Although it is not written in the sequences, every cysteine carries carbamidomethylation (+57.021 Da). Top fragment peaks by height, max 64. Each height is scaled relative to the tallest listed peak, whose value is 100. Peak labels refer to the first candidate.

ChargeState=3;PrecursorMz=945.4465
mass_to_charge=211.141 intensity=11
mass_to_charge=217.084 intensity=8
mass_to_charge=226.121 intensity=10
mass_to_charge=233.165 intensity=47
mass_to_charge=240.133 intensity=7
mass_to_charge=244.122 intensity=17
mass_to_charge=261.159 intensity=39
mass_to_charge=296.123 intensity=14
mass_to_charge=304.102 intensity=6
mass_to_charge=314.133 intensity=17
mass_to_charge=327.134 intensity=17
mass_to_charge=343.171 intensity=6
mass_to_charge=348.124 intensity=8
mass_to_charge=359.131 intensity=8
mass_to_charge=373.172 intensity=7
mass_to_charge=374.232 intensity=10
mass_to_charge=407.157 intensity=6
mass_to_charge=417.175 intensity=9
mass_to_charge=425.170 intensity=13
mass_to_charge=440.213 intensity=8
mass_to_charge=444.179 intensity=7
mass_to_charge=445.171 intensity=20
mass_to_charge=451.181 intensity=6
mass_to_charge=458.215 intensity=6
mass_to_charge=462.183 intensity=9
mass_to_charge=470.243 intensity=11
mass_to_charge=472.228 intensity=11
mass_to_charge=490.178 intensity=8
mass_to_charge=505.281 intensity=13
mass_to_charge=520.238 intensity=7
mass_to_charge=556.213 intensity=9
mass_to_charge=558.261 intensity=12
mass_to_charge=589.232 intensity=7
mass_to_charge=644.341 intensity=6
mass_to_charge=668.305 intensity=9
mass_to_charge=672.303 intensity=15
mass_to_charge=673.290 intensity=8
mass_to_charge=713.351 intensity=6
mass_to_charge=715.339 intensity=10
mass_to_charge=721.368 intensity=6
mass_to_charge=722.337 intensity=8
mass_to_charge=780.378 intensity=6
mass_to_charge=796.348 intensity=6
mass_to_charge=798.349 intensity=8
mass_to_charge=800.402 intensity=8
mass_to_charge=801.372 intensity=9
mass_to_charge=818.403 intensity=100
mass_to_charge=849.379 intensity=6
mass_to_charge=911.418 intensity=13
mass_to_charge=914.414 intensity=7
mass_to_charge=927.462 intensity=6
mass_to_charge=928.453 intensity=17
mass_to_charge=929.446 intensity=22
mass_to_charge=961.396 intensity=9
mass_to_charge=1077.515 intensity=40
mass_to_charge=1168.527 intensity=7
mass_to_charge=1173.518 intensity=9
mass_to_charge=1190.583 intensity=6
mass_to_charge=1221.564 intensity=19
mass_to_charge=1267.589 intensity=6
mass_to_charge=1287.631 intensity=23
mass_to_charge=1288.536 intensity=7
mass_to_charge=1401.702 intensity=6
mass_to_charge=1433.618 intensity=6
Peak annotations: 217.084 [int(SE)]; 233.165 [a2+]; 261.159 [b2+]; 296.123 [int(PSE-H2O)]; 314.133 [int(PSE)]; 348.124 [int(SEM)]; 373.172 [int(EKD)]; 440.213 [int(DNPL)]; 470.243 [int(PLMQ)]; 490.178 [int(MDGW)]; 505.281 [y4+]; 558.261 [int(PSEML)]; 668.305 [int(PDNPLM)]; 672.303 [int(PSEMLN)]; 721.368 [y6+]; 800.402 [y7-H2O+]; 801.372 [y7-NH3+]; 818.403 [y7+]; 928.453 [y8-H2O+]; 929.446 [y8-NH3+]; 1077.515 [y9+]; 1190.583 [y10+]; 1221.564 [b10+]; 1287.631 [y11+]; 1401.702 [y12+]; 1433.618 [b12+]
ID: FIMDGWVEKDPDNPLMQPSEMLNK
Certainty: probable
Other candidates: none
PTMs: none | Formula: C125H192N30O39S3 | Mass error: +1.8 ppm | Explained intensity: 59% | Bond coverage: 9 of 23 | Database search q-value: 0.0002 | Precursor neutral mass: 2833.318 Da | Stretches of unproven order: F1-I2, M3-D10, P11-D12, M16-Q17, S19-E20, M21-K24

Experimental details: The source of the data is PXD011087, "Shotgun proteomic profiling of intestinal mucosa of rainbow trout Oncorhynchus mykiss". Source species: Oncorhynchus mykiss. The sample: material: posterior intestinal mucosa; treatment: Yersinia ruckeri biotype 2 (A7959-11) bath exposure; time: 3 days post exposure; extract: FASP tryptic digest. Peptides were generated by digestion with trypsin. Run on TripleTOF 5600.